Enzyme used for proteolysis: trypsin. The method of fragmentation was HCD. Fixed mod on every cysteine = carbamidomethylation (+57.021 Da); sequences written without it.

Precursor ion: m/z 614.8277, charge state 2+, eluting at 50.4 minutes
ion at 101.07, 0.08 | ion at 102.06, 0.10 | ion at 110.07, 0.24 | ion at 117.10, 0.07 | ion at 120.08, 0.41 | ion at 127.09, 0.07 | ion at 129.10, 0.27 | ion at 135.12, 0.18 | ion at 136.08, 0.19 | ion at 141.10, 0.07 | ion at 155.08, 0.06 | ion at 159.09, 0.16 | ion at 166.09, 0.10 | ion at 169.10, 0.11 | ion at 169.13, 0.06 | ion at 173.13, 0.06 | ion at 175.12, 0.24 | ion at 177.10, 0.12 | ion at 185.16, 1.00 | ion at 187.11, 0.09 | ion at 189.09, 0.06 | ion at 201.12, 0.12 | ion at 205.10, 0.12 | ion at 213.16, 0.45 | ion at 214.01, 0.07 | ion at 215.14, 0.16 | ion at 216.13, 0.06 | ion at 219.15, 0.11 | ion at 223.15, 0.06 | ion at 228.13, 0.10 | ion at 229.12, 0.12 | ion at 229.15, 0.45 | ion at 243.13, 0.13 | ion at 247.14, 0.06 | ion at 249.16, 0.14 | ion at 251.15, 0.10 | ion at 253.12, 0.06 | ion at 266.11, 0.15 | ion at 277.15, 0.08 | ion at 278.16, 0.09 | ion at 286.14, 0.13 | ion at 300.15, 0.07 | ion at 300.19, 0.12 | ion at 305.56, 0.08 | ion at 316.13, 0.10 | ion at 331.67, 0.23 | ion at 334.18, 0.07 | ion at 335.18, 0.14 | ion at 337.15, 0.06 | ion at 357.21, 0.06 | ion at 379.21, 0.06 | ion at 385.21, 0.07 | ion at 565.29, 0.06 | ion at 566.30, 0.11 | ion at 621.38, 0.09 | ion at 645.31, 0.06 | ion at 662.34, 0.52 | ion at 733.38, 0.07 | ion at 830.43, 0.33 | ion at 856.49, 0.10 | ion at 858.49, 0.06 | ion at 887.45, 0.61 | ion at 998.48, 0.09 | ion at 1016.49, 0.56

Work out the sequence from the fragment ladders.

Precursor at m/z 614.8277 and 2+, hence neutral mass 1227.641 Da.

y series | from C-terminus | start H2O + H+ (19.018):
y1 175.12: +156.10 = R
y3 379.21: +204.09 = a gap (could be F + G, in either order)
y4 565.29: +186.08 = W
y5 662.34: +97.05 = P
y6 733.38: +71.04 = A
y7 830.43: +97.05 = P
y8 887.45: +57.02 = G
y9 1016.49: +129.04 = E
Taking the last y ion from MH+ leaves 212.16 = a gap (could be L/I + V, in either order)

Sequence with mass gaps: [212.16 Da]EGPAPW[204.09 Da]R.

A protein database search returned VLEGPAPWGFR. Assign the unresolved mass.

VL accounts for the 212.16 gap (calc. 212.152).
GF accounts for the 204.09 gap (calc. 204.090).
Peptide mass: 1227.640 Da (calculated).

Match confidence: confident
Peak annotations:
mz,ion
175.12,y1
379.21,y3
565.29,y4
662.34,y5
331.67,y5++
733.38,y6
830.43,y7
887.45,y8
1016.49,y9
213.16,b2
645.31,y5-NH3
998.48,y9-H2O
185.16,a2
127.09,internal-GP-CO
141.10,internal-PA-CO
155.08,internal-GP
169.10,internal-PA
177.10,internal-GF-CO
205.10,internal-GF
215.14,internal-LE-CO
243.13,internal-LE
300.15,internal-LEG
102.06,imm. E
120.08,imm. F
159.09,imm. W